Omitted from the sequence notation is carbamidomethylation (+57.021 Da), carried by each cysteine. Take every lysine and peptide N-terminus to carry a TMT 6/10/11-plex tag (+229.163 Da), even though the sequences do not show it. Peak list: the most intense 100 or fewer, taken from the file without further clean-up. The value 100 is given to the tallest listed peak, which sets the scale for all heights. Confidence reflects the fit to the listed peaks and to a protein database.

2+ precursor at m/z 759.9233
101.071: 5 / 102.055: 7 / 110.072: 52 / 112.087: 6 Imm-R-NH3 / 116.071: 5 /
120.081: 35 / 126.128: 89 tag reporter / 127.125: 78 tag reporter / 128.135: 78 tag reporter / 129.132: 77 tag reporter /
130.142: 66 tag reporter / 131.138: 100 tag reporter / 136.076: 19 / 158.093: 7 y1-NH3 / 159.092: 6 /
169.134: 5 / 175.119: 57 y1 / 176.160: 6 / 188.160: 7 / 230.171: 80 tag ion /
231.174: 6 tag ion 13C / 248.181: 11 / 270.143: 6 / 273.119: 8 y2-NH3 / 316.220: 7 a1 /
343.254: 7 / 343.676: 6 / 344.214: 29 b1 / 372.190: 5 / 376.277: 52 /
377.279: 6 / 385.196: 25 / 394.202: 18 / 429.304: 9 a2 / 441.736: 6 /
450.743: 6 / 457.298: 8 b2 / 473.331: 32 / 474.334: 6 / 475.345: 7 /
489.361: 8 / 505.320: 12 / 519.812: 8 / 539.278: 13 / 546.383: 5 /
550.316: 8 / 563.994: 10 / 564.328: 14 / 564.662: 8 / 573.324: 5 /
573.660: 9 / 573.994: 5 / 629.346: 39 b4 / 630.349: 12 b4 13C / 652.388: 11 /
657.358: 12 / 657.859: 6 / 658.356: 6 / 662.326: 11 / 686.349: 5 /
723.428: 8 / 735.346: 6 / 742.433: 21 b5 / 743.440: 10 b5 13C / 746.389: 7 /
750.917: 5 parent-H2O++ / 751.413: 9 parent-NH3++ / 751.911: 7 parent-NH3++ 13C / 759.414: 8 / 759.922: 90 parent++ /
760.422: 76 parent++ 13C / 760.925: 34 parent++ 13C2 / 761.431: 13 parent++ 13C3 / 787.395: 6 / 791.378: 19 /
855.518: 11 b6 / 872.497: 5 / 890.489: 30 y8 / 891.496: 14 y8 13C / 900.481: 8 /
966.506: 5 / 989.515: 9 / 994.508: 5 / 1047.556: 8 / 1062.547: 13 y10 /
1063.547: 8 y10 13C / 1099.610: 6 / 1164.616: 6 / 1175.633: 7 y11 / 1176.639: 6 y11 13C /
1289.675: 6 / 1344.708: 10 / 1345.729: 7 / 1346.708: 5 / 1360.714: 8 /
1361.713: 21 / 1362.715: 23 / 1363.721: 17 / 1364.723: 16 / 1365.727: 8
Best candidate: NIGDLLSSSIDR 0.99
PTMs: only the fixed ones
Explained intensity: 61%
Cleavages seen: 6 of 11
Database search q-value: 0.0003
Taxon: Homo sapiens
Residues whose order the peaks leave open: G3-D4, S7-D11

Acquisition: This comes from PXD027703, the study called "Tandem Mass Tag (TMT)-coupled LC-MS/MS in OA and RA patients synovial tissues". The sample was sourced from Homo sapiens. The sample: run type: fraction series; material: synovial tissue; mixed groups: rheumatoid arthritis pools and osteoarthritis pools; extract: high pH reversed-phase peptide fraction. Enzymatic digestion was performed using trypsin. Tandem mass spectra were obtained on Q Exactive by means of HCD fragmentation.